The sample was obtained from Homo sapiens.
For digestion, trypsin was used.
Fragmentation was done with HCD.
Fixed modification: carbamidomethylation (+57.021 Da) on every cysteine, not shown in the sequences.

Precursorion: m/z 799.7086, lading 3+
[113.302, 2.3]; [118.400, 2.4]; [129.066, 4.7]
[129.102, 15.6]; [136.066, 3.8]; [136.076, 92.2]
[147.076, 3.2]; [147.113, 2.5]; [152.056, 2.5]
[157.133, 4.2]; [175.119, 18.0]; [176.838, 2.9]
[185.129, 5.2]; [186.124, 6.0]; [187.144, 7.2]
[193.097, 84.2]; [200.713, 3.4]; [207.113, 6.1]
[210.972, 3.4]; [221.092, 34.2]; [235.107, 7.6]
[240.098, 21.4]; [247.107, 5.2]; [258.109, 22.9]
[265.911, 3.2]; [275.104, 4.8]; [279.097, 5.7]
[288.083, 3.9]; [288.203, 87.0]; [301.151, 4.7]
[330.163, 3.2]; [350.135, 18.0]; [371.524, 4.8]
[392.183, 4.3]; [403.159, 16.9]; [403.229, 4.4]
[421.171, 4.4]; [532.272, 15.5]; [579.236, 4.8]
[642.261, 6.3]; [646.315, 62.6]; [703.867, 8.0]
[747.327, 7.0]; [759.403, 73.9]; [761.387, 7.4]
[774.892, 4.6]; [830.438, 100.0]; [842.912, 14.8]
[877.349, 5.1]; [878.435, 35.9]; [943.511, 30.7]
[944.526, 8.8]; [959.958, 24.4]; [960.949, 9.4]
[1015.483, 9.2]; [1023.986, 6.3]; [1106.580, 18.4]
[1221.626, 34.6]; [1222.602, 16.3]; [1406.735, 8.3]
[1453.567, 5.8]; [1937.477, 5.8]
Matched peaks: 136.076: immonium Y | 157.133: int LA-CO | 175.119: y1 | 185.129: int LA | 186.124: int GK | 193.097: a2 | 207.113: int YA-CO | 221.092: b2 | 235.107: int YA | 240.098: int EQ-H2O | 258.109: int EQ | 279.097: int YD | 288.203: y2 | 301.151: int DGK | 350.135: b3 | 392.183: int DYL | 403.159: int YEQ-H2O | 403.229: y3 | 421.171: int YEQ | 532.272: y4 | 646.315: y5 | 703.867: y12++ | 759.403: y6 | 761.387: y13++ | 830.438: y7 | 842.912: y14++ | 878.435: y15++ | 943.511: y8 | 959.958: y16++ | 1015.483: y17-NH3++ | 1023.986: y17++ | 1106.580: y9 | 1221.626: y10 | 1406.735: y12
Top candidate: GYEQYAYDGKDYLALNEDLR isolated at M+1, probability 90%
Modified residues: none | Formula: C107H154N26O37 | Theoretical neutral mass: 2395.0968 Da | Share of listed intensity explained: 85% | Source protein: HLA class I histocompatibility antigen, alpha chain G (HLA-G, P17693) | Species: Homo sapiens | Precursor neutral mass: 2396.104 Da (M+1 peak) | Residues the ladder does not order: G1-Y2, G9-K10